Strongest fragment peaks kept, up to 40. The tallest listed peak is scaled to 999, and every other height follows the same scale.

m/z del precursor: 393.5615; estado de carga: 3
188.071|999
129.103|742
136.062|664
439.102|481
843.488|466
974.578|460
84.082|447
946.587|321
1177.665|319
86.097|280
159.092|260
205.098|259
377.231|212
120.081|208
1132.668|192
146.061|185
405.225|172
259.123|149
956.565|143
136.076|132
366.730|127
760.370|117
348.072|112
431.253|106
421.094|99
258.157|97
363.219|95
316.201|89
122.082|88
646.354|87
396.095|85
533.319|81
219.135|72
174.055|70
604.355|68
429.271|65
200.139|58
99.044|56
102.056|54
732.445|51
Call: RTFKAKELW
Estimated probability: 99%
Competing matches: none found
Monoisotopic mass: 1177.6608 Da
Precursor mass error: +1.6 ppm
Matched intensity: 44%
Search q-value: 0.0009
Order taken from the database: R1-T2
Assigned peaks: [(843.488, "b7-H2O"), (974.578, "b8"), (84.082, "immonium K-NH3"), (946.587, "a8"), (86.097, "immonium L/I"), (159.092, "immonium W"), (205.098, "y1"), (377.231, "a3"), (120.081, "immonium F"), (405.225, "b3"), (956.565, "b8-H2O"), (366.730, "b6++"), (431.253, "b7++"), (258.157, "b2"), (646.354, "y5"), (533.319, "b4"), (604.355, "b5"), (102.056, "immonium E"), (732.445, "b6")]

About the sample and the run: Material from Homo sapiens was analysed. Sample conditions: extract: MHC class I immunoprecipitated peptides. The peptides were analyzed without enzymatic digestion. Instrument | orbitrap.